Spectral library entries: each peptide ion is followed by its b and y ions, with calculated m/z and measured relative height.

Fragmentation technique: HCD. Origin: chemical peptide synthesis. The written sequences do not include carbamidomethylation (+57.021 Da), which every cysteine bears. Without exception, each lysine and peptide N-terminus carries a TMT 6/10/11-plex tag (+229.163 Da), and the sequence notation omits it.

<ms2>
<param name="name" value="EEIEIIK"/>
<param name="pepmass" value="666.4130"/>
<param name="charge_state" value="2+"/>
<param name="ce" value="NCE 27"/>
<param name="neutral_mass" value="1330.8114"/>
<mzs>359.213 376.276 488.255 489.360 601.339 602.444 730.382 731.486 843.466 844.570 956.550 973.613</mzs>
<intensities>39 100 89 44 57 55 73 50 60 42 60 52</intensities>
<label>"b1" "y1" "b2" "y2" "b3" "y3" "b4" "y4" "b5" "y5" "b6" "y6"</label>
</ms2>

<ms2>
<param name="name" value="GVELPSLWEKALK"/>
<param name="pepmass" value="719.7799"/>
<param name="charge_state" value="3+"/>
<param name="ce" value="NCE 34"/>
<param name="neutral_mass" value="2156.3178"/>
<mzs>287.192 376.276 386.260 459.331 489.360 515.303 523.852 560.397 616.892 628.387 673.434 716.950 725.440 765.476 799.471 812.472 822.018 834.990 886.540 891.532 917.655 925.556 936.074 1046.697 1111.635 1232.777 1240.677 1345.861 1432.893 1529.946</mzs>
<intensities>23 54 25 27 25 100 12 30 23 70 7 4 5 64 20 23 20 21 12 14 16 23 5 12 9 14 9 4 4 20</intensities>
<label>"b1" "y1" "b2" "y4(2+)" "y2" "b3" "y5(2+)" "y3" "y6(2+)" "b4" "y7(2+)" "y8(2+)" "b5" "y9(2+)" "b10(2+)" "b6" "y10(2+)" "b11(2+)" "y11(2+)" "b12(2+)" "y4" "b7" "y12(2+)" "y5" "b8" "y6" "b9" "y7" "y8" "y9"</label>
</ms2>

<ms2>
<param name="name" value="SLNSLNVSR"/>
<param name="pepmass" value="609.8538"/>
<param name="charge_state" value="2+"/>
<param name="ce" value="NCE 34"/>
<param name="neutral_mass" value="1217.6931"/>
<mzs>175.119 262.151 317.202 361.219 430.286 475.262 544.329 588.346 631.361 675.378 744.445 789.421 858.488 902.505 957.557 1044.589</mzs>
<intensities>100 14 44 9 21 8 25 13 56 16 34 20 56 20 19 19</intensities>
<label>"y1" "y2" "b1" "y3" "b2" "y4" "b3" "y5" "b4" "y6" "b5" "y7" "b6" "y8" "b7" "b8"</label>
</ms2>

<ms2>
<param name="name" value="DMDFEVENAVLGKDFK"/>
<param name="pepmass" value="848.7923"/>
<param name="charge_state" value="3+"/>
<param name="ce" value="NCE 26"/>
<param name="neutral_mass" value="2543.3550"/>
<mzs>345.197 376.276 476.238 523.344 526.829 583.371 591.265 632.905 638.371 668.424 725.445 789.966 839.501 867.376 954.003 966.444 977.556 1011.516 1052.651 1165.734</mzs>
<intensities>23 29 15 100 32 27 86 14 16 11 29 14 35 31 12 16 52 52 22 15</intensities>
<label>"b1" "y1" "b2" "y2" "y5(2+)" "y6(2+)" "b3" "y7(2+)" "y3" "y8(2+)" "y9(2+)" "y10(2+)" "y11(2+)" "b5" "b13(2+)" "b6" "y13(2+)" "b14(2+)" "y5" "y6"</label>
</ms2>

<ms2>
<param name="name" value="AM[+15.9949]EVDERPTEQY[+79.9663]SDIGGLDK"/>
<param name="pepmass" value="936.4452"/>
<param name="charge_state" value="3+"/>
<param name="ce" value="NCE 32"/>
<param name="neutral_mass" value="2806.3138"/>
<mzs>301.207 376.276 491.303 538.766 577.285 637.816 661.408 702.337 702.834 718.430 791.381 831.514 920.423 944.456 946.541 988.911 1008.977 1033.573 1116.025 1216.530 1276.602 1731.804</mzs>
<intensities>13 100 12 29 7 5 13 15 9 34 65 42 7 12 6 41 76 10 6 15 8 8</intensities>
<label>"b1" "y1" "y2" "b7(2+)" "b3" "b9(2+)" "y4" "b10(2+)" "y10(2+)" "y5" "b5" "y6" "b6" "y14(2+)" "y7" "b14(2+)" "y15(2+)" "y8" "y17(2+)" "b19(2+)" "y9" "y13"</label>
</ms2>

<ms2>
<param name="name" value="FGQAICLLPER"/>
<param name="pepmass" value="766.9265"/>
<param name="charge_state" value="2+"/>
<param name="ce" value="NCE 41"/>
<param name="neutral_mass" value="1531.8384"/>
<mzs>175.119 304.162 377.239 401.214 434.260 514.298 562.319 627.382 633.356 746.440 787.413 900.497 906.471 971.534 1019.555 1099.593 1132.639 1156.614</mzs>
<intensities>100 2 33 53 20 17 65 10 100 64 13 10 63 12 21 5 8 27</intensities>
<label>"y1" "y2" "b1" "y3" "b2" "y4" "b3" "y5" "b4" "b5" "y6" "y7" "b6" "y8" "b7" "y9" "b8" "y10"</label>
</ms2>

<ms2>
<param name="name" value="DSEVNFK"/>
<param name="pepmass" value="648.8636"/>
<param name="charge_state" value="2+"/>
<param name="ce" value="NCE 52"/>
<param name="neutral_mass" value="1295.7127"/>
<mzs>345.197 376.276 432.229 523.344 561.272 637.387 660.340 736.456 774.383</mzs>
<intensities>100 29 51 13 88 7 13 2 9</intensities>
<label>"b1" "y1" "b2" "y2" "b3" "y3" "b4" "y4" "b5"</label>
</ms2>

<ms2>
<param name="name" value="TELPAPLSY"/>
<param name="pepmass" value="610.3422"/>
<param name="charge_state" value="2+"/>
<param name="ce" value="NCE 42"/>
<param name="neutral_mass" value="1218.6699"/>
<mzs>182.081 269.113 331.218 460.260 479.250 573.345 670.397 741.434 838.487 951.571</mzs>
<intensities>23 13 10 62 1 84 34 100 1 2</intensities>
<label>"y1" "y2" "b1" "b2" "y4" "b3" "b4" "b5" "b6" "b7"</label>
</ms2>

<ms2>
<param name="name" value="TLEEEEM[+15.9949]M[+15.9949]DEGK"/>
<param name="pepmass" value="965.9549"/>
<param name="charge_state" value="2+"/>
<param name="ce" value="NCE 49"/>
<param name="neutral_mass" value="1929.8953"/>
<mzs>331.218 376.276 433.297 444.302 562.340 573.345 677.367 702.387 831.430 960.472</mzs>
<intensities>100 20 32 46 24 64 9 52 29 10</intensities>
<label>"b1" "y1" "y2" "b2" "y3" "b3" "y4" "b4" "b5" "b6"</label>
</ms2>

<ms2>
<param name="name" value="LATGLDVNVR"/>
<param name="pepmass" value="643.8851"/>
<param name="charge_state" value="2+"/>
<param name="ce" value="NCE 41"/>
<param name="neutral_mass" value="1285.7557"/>
<mzs>175.119 274.187 343.254 388.230 414.291 487.299 515.339 572.361 602.326 685.445 715.410 772.431 800.472 873.479 899.540 944.516 1013.583</mzs>
<intensities>100 11 49 10 30 97 19 41 7 15 2 10 95 11 10 24 12</intensities>
<label>"y1" "y2" "b1" "y3" "b2" "y4" "b3" "b4" "y5" "b5" "y6" "y7" "b6" "y8" "b7" "y9" "b8"</label>
</ms2>

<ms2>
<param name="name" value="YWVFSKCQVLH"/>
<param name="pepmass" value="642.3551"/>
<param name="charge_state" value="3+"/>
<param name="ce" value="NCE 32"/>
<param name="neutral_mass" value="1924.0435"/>
<mzs>156.077 269.161 368.229 393.234 550.808 579.313 624.342 635.373 678.381 715.389 766.916 779.418 825.450 828.952 885.494</mzs>
<intensities>91 25 3 8 2 8 3 24 17 15 2 69 4 100 83</intensities>
<label>"y1" "y2" "y3" "b1" "y7(2+)" "b2" "y8(2+)" "b6(2+)" "b3" "b7(2+)" "y10(2+)" "b8(2+)" "b4" "b9(2+)" "b10(2+)"</label>
</ms2>

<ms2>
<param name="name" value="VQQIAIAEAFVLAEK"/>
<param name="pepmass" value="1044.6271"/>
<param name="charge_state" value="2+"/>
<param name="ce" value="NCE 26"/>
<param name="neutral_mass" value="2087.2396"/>
<mzs>329.239 376.276 457.297 505.318 576.355 585.356 689.440 698.440 769.477 788.508 882.561 935.576 953.598 1006.613 1082.641 1135.656 1153.678 1206.693 1300.746 1319.777 1390.814 1399.815 1503.898</mzs>
<intensities>65 87 34 43 74 50 69 90 69 27 100 32 37 38 37 27 24 63 22 26 28 20 11</intensities>
<label>"b1" "y1" "b2" "y2" "y3" "b3" "y4" "b4" "b5" "y5" "b6" "y6" "b7" "y7" "b8" "y8" "b9" "y9" "b10" "y10" "y11" "b11" "y12"</label>
</ms2>

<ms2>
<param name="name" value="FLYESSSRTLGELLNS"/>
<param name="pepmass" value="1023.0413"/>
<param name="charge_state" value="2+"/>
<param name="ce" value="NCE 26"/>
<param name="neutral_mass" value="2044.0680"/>
<mzs>220.093 377.239 446.261 490.323 632.325 653.386 707.382 782.429 800.414 856.956 869.461 913.498 970.520 1263.654 1392.697 1555.760 1668.844</mzs>
<intensities>9 31 6 31 7 17 12 23 38 41 8 100 81 9 10 9 9</intensities>
<label>"y2" "b1" "y4" "b2" "y6" "b3" "b10(2+)" "b4" "b12(2+)" "b13(2+)" "b5" "b14(2+)" "b15(2+)" "y12" "y13" "y14" "y15"</label>
</ms2>

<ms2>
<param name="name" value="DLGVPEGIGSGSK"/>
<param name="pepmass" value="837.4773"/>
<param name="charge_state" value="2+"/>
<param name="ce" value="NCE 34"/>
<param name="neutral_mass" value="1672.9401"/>
<mzs>345.197 376.276 458.281 463.308 515.303 520.329 530.795 607.361 614.371 664.383 665.382 711.424 777.467 834.488 840.466 897.488 963.531 1010.572 1060.584 1067.593 1154.625 1159.652 1216.673 1329.758</mzs>
<intensities>37 11 20 8 95 12 9 10 100 36 5 2 6 30 10 5 5 6 85 2 2 2 6 4</intensities>
<label>"b1" "y1" "b2" "y2" "b3" "y3" "y9(2+)" "y4" "b4" "y5" "y12(2+)" "b5" "y6" "y7" "b6" "b7" "y8" "b8" "y9" "b9" "b10" "y10" "y11" "y12"</label>
</ms2>